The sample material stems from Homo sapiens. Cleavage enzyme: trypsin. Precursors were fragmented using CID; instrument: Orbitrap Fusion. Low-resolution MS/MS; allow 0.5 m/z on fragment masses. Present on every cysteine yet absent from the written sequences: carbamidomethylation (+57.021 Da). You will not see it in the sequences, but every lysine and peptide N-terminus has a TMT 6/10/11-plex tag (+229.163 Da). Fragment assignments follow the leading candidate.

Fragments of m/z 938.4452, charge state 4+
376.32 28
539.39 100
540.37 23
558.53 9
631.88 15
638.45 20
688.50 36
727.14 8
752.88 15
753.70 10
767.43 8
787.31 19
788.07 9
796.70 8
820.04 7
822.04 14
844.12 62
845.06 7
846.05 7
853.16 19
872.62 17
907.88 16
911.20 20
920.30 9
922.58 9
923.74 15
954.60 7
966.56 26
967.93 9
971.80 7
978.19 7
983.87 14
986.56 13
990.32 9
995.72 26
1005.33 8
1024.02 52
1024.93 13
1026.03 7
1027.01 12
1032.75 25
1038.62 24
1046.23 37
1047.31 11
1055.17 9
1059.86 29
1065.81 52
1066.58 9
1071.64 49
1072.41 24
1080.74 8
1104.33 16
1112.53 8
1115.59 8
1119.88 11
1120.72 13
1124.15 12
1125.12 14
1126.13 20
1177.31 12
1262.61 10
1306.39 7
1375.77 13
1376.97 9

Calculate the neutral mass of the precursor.
M = (m/z − 1.00728) × 4 = 3749.752 Da.

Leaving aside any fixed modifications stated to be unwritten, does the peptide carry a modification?
No, none.

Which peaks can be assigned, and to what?
539.39 y2; 844.12 b14-H2O(2+); 1024.02 y15(2+); 1046.23 b18-H2O(2+); 688.50 b11(2+); 376.32 y1; 966.56 y14(2+); 995.72 b17-H2O(2+); 540.37 y2 iso1; 638.45 y3; 853.16 b14(2+); 872.62 y12(2+); 822.04 y11(2+); 1375.77 b11; 986.56 b8; 1177.31 b20(2+); 1124.15 y17(2+); 1262.61 b10; 1055.17 b18(2+); 1112.53 b19(2+); 1115.59 b9; 767.43 y4; 1080.74 y16(2+); 1306.39 b22(2+)

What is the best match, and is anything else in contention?
  GLLGDATEEFIESLDSTTDEEEDEEEVYK, secure, 99%

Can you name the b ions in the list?
b8, b9, b10, b11, b14, b18, b19, b20 and b22.